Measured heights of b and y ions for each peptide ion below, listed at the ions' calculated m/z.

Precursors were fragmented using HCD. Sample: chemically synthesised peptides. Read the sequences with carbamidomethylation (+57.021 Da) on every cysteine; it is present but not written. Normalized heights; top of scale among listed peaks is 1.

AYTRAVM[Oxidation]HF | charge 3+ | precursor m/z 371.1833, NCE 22
439.221/1.00 y7 2+
520.753/0.62 y8 2+
235.108/0.05 b2
303.145/0.04 y2
166.086/0.03 y1
450.181/0.02 y3
388.697/0.02 y6 2+
620.286/0.01 y5
809.397/0.01 b7
246.632/0.01 b4 2+
473.732/0.01 b8 2+
563.294/0.01 b5

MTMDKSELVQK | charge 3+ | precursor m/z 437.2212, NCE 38
147.113/1.00 y1
703.398/0.46 y6
275.171/0.34 y2
233.095/0.29 b2
374.240/0.26 y3
946.520/0.20 y8
487.324/0.20 y4
616.366/0.18 y5
831.493/0.14 y7
416.250/0.11 y7 2+
244.166/0.05 y4 2+

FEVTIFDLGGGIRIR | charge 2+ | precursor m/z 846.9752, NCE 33
421.272/1.00 y8 2+
277.118/0.65 b2
841.537/0.54 y8
708.920/0.52 y13 2+
175.119/0.33 y1
477.234/0.27 b4
376.187/0.22 b3
1103.632/0.22 y10
728.453/0.18 y7
659.385/0.17 y12 2+
956.564/0.13 y9
1216.716/0.10 y11
608.862/0.06 y11 2+
590.318/0.06 b5
773.441/0.06 y14 2+
852.414/0.04 b7

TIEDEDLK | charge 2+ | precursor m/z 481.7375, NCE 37
260.197/1.00 y2
748.336/0.47 y6
147.113/0.46 y1
215.139/0.33 b2
375.224/0.25 y3
504.266/0.22 y4
619.293/0.17 y5
861.420/0.04 y7
344.182/0.01 b3
459.209/0.01 b4
431.214/0.01 y7 2+

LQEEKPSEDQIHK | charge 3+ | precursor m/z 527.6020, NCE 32
953.469/1.00 y8
670.328/0.69 y11 2+
242.150/0.41 b2
734.357/0.32 y12 2+
541.285/0.26 y9 2+
284.172/0.25 y2
477.238/0.22 y8 2+
147.113/0.13 y1
605.807/0.12 y10 2+
856.416/0.11 y7
640.341/0.10 y5
525.314/0.09 y4
769.384/0.05 y6
397.256/0.05 y3
717.847/0.05 b12 2+
371.193/0.04 b3
1056.484/0.04 b9
1081.564/0.04 y9
1184.543/0.03 b10
320.674/0.03 y5 2+
1210.606/0.02 y10
1297.627/0.02 b11
500.235/0.01 b4
592.775/0.01 b10 2+
428.712/0.01 y7 2+
263.161/0.01 y4 2+
628.330/0.01 b5
314.669/0.01 b5 2+
471.232/0.01 b8 2+

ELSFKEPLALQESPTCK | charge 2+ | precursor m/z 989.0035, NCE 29
1243.635/1.00 y11
734.372/0.44 b6
505.244/0.35 y4
1372.678/0.32 y12
592.276/0.30 y5
962.461/0.18 y8
1033.498/0.15 y9
849.377/0.15 y7
721.319/0.14 y6
307.143/0.13 y2
330.166/0.13 b3
867.940/0.11 y15 2+
1500.773/0.10 y13
750.890/0.10 y13 2+
605.329/0.09 b5
243.134/0.07 b2
824.424/0.07 y14 2+
1015.546/0.06 b9
1146.582/0.05 y10
1128.630/0.05 b10
477.234/0.05 b4
1472.763/0.05 b13
944.509/0.04 b8
1385.731/0.04 b12
408.191/0.04 y3
924.482/0.03 y16 2+
622.321/0.03 y11 2+
147.113/0.02 y1
1647.841/0.02 y14
1734.873/0.02 y15
1256.688/0.02 b11
915.951/0.01 b16 2+
1670.864/0.01 b15

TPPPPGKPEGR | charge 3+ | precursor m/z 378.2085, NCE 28
419.233/1.00 y8 2+
467.759/0.92 y9 2+
370.706/0.35 y7 2+
740.405/0.28 y7
458.236/0.22 y4
199.108/0.18 b2
229.622/0.17 y4 2+
232.140/0.09 y2
837.458/0.06 y8
643.352/0.04 y6
516.285/0.04 y10 2+
181.095/0.02 y3 2+
296.160/0.02 b3
293.669/0.02 y5 2+
361.183/0.02 y3

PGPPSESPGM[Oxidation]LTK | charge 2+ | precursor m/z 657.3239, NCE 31
580.287/1.00 y11 2+
155.081/0.24 b2
1062.514/0.22 y10
608.798/0.10 y12 2+
531.760/0.09 y10 2+
662.354/0.08 y6
147.113/0.08 y1
749.386/0.07 y7
252.134/0.05 b3
1216.588/0.05 y12
965.461/0.05 y9
248.160/0.04 y2
565.262/0.04 b6
652.294/0.03 b7
349.187/0.03 b4
878.429/0.03 y8
1159.566/0.02 y11
361.245/0.02 y3
806.368/0.02 b9
953.403/0.01 b10
436.219/0.01 b5
508.280/0.01 y4

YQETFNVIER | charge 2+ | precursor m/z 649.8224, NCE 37
1007.516/1.00 y8
878.473/0.58 y7
175.119/0.53 y1
292.129/0.50 b2
630.357/0.33 y5
777.425/0.32 y6
417.246/0.27 y3
516.314/0.18 y4
304.162/0.17 y2
421.172/0.07 b3
1135.574/0.05 y9
522.219/0.01 b4

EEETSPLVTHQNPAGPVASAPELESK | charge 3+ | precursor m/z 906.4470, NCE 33
702.367/1.00 y6
931.473/0.49 y9
860.436/0.41 y8
1184.616/0.34 y12
259.092/0.33 b2
773.404/0.30 y7
1127.594/0.26 y11
1352.706/0.25 y14
1071.563/0.25 y21 2+
234.145/0.24 y2
476.271/0.19 y4
363.187/0.13 y3
1365.628/0.11 b12
676.856/0.10 y14 2+
1030.542/0.09 y10
576.215/0.09 b5
564.301/0.09 y11 2+
1466.749/0.08 y15
388.135/0.08 b3
916.961/0.07 y18 2+
866.437/0.06 y17 2+
147.113/0.06 y1
1255.653/0.05 y13
1251.585/0.05 b11
1590.740/0.05 b15
966.495/0.04 y19 2+
605.314/0.04 y5
1533.718/0.03 b14
885.420/0.03 b8
1165.603/0.03 y23 2+
786.352/0.02 b7
1123.527/0.02 b10
466.240/0.02 y9 2+
1115.079/0.02 y22 2+
1023.037/0.02 y20 2+
592.812/0.02 y12 2+